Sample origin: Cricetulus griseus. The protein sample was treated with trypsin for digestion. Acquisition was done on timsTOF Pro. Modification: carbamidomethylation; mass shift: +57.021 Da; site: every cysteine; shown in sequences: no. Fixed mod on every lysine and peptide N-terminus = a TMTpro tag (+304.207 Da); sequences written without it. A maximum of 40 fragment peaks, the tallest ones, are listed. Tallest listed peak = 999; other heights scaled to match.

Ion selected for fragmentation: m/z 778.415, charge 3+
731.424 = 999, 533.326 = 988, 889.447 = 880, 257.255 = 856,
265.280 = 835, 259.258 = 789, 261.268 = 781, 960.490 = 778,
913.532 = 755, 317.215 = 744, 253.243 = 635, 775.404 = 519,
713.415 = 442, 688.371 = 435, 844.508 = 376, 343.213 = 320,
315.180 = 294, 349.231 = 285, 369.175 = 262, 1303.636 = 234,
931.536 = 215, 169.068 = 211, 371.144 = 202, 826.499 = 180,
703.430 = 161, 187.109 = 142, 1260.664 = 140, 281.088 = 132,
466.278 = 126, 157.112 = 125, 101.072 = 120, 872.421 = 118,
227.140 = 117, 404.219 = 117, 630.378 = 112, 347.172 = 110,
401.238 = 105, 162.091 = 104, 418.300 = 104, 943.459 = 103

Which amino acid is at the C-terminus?
That is arginine (R).

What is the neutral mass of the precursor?
Evaluating 3 × (m/z − 1.00728) gives 2332.223 Da.

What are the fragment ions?
731.424: b4, 533.326: b2, 889.447: y9, 960.490: y10, 913.532: b6-H2O, 775.404: y8, 713.415: b4-H2O, 688.371: y7, 844.508: b5, 1303.636: y13, 931.536: b6, 826.499: b5-H2O, 703.430: a4, 187.109: int. SV, 1260.664: b9, 101.072: imm(Q), 872.421: y9-NH3, 404.219: y4, 630.378: b3, 401.238: int. TLSV, 418.300: b1, 943.459: y10-NH3

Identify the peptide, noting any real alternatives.
LDPTLSVDDLANSGQVGTAR
Probability correct: 0.99
Other possibilities: none in contention